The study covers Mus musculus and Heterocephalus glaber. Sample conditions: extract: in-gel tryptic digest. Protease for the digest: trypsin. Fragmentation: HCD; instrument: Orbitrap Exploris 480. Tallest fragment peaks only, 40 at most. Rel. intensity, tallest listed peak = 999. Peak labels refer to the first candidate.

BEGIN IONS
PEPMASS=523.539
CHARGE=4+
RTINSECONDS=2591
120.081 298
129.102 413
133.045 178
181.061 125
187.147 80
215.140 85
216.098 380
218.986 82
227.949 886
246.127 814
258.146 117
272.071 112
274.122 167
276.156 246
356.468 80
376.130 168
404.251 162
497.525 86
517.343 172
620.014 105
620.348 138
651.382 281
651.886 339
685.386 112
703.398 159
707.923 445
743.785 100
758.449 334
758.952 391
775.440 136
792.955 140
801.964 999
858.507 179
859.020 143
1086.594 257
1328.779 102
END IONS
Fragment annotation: 276.156 = y2 | 404.251 = y3 | 703.398 = y6 | 651.382 = y11++ | 707.923 = y12++ | 758.449 = y13++ | 801.964 = y14++ | 858.507 = y15++ | 216.098 = b2 | 376.130 = b3 | 129.102 = y1-H2O | 258.146 = y2-H2O | 685.386 = y6-H2O | 792.955 = y14-H2O++ | 215.140 = internal TL | 246.127 = internal C(+57.02)L-CO | 274.122 = internal C(+57.02)L | 120.081 = Imm-F | 133.045 = Imm-C(cam) | 651.886 = y11++ isotope | 758.952 = y13++ isotope
Possible sequences:
1. SQC(+57.02)LSTLVRPVFGELKEK (0.99)
PTMs: carbamidomethylation on C3 | Explained intensity: 71% | Bond coverage: 9 of 17 | Order not shown by the fragments: S1-Q2, V8-F12, G13-L15, E17-K18